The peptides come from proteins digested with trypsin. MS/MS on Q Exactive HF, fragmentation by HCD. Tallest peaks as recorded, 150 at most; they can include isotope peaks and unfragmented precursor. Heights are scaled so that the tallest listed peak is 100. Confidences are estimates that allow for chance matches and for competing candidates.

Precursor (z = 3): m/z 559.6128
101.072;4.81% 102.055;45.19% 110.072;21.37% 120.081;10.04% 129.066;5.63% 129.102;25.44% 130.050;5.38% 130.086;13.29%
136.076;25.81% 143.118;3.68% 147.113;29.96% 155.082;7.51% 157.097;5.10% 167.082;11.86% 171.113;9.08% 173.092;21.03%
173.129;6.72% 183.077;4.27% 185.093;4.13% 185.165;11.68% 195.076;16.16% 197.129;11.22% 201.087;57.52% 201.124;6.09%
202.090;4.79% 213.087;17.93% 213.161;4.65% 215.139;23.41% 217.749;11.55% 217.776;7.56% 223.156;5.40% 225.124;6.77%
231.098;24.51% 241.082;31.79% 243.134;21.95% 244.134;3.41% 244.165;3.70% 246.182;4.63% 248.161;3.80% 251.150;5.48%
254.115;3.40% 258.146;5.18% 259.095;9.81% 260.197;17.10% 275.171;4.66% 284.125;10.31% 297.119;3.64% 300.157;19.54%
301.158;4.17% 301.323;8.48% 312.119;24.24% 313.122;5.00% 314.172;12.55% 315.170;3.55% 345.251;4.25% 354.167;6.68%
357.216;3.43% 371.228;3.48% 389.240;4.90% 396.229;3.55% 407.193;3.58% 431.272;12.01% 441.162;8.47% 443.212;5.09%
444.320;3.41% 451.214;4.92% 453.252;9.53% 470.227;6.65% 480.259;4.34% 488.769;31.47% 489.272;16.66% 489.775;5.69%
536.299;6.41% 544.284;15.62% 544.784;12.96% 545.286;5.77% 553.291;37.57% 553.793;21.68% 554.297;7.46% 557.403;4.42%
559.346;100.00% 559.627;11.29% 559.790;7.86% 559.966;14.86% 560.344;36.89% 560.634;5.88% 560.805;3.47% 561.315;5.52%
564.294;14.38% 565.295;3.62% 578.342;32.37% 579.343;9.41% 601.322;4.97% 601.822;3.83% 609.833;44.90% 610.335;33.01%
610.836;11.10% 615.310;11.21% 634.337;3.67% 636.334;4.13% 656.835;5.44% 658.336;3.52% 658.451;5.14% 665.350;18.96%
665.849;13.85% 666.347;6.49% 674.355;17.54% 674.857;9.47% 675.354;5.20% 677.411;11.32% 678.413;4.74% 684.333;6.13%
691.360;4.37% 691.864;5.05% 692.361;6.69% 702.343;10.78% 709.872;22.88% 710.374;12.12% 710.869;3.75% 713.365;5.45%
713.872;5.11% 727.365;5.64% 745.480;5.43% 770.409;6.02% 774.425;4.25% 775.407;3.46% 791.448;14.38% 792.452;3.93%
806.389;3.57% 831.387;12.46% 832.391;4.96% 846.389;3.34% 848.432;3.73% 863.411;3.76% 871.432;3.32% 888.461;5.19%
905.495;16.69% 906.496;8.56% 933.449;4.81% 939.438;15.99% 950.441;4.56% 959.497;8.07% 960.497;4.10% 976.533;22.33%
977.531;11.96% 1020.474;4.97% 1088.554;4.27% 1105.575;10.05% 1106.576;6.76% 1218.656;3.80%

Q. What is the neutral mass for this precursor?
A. The neutral mass is 1675.817 Da, from (m/z − 1.00728) × 3.

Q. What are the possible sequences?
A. EEAELEANNVFRQK
Confidence in the match: 99%

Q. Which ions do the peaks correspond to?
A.
y1 147.113
y2 275.171
y3 431.272
y4 578.342
y5 677.411
y6 791.448
y6++ 396.229
y7 905.495
y7++ 453.252
y8 976.533
y8++ 488.769
y9 1105.575
y9++ 553.291
y10 1218.656
y10++ 609.833
y11++ 674.355
y12++ 709.872
b2 259.095
y1-H2O 129.102
y1-NH3 130.086
y2-NH3 258.146
y4-NH3 561.315
y6-NH3 774.425
y7-NH3 888.461
y8-NH3 959.497
y8-NH3++ 480.259
y9-NH3 1088.554
y9-H2O++ 544.284
y10-NH3++ 601.322
y11-H2O++ 665.350
b2-H2O 241.082
b3-H2O 312.119
b4-H2O 441.162
a1 102.055
a2 231.098
internal EA-CO 173.092
internal EA-H2O 183.077
internal EA 201.087
internal EL-CO 215.139
internal EL-H2O 225.124
internal EL 243.134
internal AEL 314.172
internal EAEL 443.212
immonium Q 101.072
immonium F 120.081
internal EA M+1 202.090
b3-H2O M+1 313.122
y8++ M+1 489.272
y8++ M+2 489.775
y9-H2O++ M+1 544.784
y9-H2O++ M+2 545.286
y9++ M+1 553.793
y9++ M+2 554.297
y4 M+1 579.343
y10-NH3++ M+1 601.822
y10++ M+1 610.335
y10++ M+2 610.836
y11-H2O++ M+1 665.849
y11-H2O++ M+2 666.347
y11++ M+1 674.857
y11++ M+2 675.354
y5 M+1 678.413
y12++ M+1 710.374
y6 M+1 792.452
y7 M+1 906.496
y8-NH3 M+1 960.497
y8 M+1 977.531
y9 M+1 1106.576
Probably mixed in: IRTEDSETSTLVVVK, 3+, precursor 559.64. Ions: y2 246.182, y3 345.251, y4 444.320, y5 557.403, b5 615.310, y6 658.451, b6 702.343, y7 745.480, b7 831.387